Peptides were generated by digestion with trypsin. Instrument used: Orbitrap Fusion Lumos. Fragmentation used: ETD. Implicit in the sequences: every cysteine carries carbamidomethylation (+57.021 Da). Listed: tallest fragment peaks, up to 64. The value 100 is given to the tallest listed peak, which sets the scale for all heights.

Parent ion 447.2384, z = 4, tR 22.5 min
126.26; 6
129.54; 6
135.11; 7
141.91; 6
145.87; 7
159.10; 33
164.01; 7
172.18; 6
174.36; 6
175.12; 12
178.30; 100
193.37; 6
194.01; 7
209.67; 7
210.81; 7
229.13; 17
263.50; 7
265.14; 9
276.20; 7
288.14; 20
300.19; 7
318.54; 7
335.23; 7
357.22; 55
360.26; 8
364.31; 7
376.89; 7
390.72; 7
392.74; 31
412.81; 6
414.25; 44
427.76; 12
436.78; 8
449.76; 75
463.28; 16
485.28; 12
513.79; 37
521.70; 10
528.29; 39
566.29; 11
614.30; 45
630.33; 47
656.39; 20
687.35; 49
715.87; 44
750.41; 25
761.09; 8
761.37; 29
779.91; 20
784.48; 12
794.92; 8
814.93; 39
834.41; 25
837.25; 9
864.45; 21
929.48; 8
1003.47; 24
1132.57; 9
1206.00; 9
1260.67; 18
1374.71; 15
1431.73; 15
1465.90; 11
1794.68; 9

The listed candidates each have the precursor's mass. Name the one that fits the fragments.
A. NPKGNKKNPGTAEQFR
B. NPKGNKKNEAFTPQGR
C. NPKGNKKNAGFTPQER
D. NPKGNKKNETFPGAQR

NPKGNKKNAGFTPQER, listed as C.

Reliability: 99%
Fragment ions:
449.76  c8++
357.22  c3
687.35  z12++
630.33  z11++
614.30  z5
414.25  c4
715.87  z13++
528.29  c5
814.93  c15++
513.79  c10++
159.10  z1
392.74  c7++
761.37  z6
750.41  c14++
834.41  y7
1003.47  z9
288.14  z2
656.39  c6
779.91  z14++
1260.67  z11+H
229.13  c2
1431.73  z13+H
1374.71  z12+H
175.12  y1
485.28  c9++
784.48  c7
566.29  z10++
1132.57  z10+H